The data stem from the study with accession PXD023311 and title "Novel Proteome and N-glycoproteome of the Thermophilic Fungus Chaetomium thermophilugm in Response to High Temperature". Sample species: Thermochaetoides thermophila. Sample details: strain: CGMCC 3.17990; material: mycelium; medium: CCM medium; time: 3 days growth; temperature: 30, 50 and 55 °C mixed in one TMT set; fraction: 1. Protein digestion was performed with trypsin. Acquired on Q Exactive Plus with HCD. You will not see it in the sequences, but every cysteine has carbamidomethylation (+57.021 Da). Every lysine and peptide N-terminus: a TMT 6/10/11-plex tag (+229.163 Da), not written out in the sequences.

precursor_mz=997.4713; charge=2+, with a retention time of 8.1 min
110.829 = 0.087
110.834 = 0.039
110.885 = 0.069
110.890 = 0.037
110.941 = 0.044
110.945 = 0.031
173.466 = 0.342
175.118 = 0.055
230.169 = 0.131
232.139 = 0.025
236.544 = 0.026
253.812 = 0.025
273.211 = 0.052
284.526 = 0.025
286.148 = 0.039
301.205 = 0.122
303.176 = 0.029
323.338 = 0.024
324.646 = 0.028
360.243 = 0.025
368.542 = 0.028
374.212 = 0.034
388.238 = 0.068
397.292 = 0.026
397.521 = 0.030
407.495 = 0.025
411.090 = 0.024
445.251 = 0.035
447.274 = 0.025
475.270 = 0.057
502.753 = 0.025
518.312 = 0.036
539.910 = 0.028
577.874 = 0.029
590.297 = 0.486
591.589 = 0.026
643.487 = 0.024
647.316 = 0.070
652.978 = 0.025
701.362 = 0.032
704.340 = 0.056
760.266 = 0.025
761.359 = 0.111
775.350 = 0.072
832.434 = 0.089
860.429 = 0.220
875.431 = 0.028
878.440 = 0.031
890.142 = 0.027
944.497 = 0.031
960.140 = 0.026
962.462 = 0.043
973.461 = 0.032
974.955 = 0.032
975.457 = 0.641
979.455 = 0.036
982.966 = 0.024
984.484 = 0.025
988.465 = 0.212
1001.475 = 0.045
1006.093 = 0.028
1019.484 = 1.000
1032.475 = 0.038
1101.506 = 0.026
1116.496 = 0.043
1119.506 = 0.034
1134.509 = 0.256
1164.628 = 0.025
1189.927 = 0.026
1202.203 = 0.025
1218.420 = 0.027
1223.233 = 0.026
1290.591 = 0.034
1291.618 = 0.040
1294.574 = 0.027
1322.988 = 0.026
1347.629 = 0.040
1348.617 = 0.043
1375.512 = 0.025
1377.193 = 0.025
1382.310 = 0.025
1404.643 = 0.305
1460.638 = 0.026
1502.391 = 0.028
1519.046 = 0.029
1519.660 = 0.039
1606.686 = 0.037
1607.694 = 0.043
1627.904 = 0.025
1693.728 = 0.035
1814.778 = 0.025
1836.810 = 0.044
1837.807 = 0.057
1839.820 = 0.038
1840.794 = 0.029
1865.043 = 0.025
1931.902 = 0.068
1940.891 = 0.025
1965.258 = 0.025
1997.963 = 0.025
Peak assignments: 175.118: y1+; 232.139: y2+; 303.176: y3+; 374.212: y4+; 445.251: y5+; 701.362: y8+; 875.431: y10+; 962.462: y11+; 1019.484: y12+; 1134.509: y13+; 1290.591: y15+; 1347.629: y16+; 1404.643: y17+; 1519.660: y18+; 1606.686: y19+; 1693.728: y20+; 301.205: b1+; 388.238: b2+; 475.270: b3+; 590.297: b4+; 647.316: b5+; 704.340: b6+; 761.359: b7+; 860.429: b8+; 975.457: b9+; 1032.475: b10+; 1119.506: b11+; 286.148: y3-NH3+; 1001.475: y12-H2O+; 1116.496: y13-H2O+; 1101.506: b11-H2O+; 1460.638: b15-H2O+; 273.211: a1+; 360.243: a2+; 447.274: a3+; 832.434: a8+; 988.465: precursor-H2O++; 230.169: intact tag; 1607.694: y19+ iso1
ID: ASSDGGGVN[Deamidated]GSSSANAAAAGR
Certainty: confident, 99%
Mods: deamidation on N9
Calculated monoisotopic mass: 1992.9300 Da
Share of listed intensity explained: 67%
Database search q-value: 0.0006
Source protein: Bromo domain-containing protein (CTHT_0038800, G0S8N9)
Observed mass: 1992.928 Da
Order taken from the database: A14-A16